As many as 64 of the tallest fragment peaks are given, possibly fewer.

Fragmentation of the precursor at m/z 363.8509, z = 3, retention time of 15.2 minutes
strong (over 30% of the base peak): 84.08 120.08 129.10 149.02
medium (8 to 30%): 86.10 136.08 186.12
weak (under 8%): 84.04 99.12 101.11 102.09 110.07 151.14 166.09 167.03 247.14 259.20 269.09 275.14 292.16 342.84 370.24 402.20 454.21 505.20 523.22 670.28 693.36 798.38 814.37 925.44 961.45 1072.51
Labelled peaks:
m/z 166.09: y1+
m/z 269.09: y2+
m/z 454.21: y4+
m/z 670.28: y6+
m/z 798.38: y7+
m/z 961.45: y8+
m/z 292.16: b2+
m/z 693.36: b6+
m/z 275.14: b2-NH3+
m/z 101.11: a1+
m/z 402.20: internal KSEG
m/z 84.04: imm. E-H2O
m/z 84.08: imm. K-NH3
m/z 120.08: imm. F
m/z 136.08: imm. Y
Putative peptide: KYKSEGKCF (0.99)
Elemental formula: C49H76N12O14S; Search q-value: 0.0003; Source protein: X-ray repair cross-complementing protein 5 (XRCC5, P13010); Position in protein: 332-340; Species: Homo sapiens; Stretches of unproven order: S4-E5

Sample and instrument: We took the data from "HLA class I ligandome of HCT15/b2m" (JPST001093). The analysed material came from Homo sapiens. The analysis was done without digesting the sample with a protease. Spectra were acquired on Q Exactive.